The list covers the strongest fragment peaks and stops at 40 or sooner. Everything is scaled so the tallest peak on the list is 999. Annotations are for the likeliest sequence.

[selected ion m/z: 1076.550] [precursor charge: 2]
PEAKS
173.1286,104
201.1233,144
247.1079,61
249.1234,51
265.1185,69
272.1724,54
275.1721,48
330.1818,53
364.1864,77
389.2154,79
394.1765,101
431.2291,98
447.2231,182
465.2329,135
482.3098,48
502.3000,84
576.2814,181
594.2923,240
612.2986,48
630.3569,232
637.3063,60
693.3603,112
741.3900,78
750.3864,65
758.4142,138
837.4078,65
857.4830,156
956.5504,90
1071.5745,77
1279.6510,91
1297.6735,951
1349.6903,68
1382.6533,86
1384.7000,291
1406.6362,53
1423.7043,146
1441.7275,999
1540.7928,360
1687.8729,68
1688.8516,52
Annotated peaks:
- 275.1721: y3 +GAK
- 389.2154: y4 +N
- 502.3000: y5 +L
- 630.3569: y7 +GA
- 758.4142: y8 +Q
- 857.4830: y9 +V
- 956.5504: y10 +V
- 1071.5745: y11 +D
- 1297.6735: y13 +PE
- 1384.7000: y14 +S
- 1441.7275: y15 +G
- 1540.7928: y16 +V
- 1687.8729: y17 +F
- 201.1233: b2 +TV
- 364.1864: b3 +Y
- 465.2329: b4 +T
- 612.2986: b5 +F
- 741.3900: y8-NH3
- 1279.6510: y13-H2O
- 1423.7043: y15-H2O
- 447.2231: b4-H2O
- 594.2923: b5-H2O
- 693.3603: b6-H2O
- 750.3864: b7-H2O
- 837.4078: b8-H2O
- 173.1286: a2
- 247.1079: internal-YT-H2O
- 249.1234: internal-TF
- 265.1185: internal-YT
Putative peptide: TVYTFVGSPEDVVQGALNGAK
Chance of being right: 99%
Chemical formula: C96H150N24O32; Monoisotopic mass: 2151.0848 Da; Protein's organism: Nematostella vectensis; Measured neutral mass: 2151.085 Da; Order taken from the database: T1-V2, P9-E10, G15-A16, G19-K21

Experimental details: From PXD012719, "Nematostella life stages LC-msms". The specimen is from Nematostella vectensis. Proteins were subjected to digestion with trypsin. Data were collected on Q Exactive. These are deconvoluted peaks, so an ion of higher charge, the precursor included, can appear at its 1+ m/z.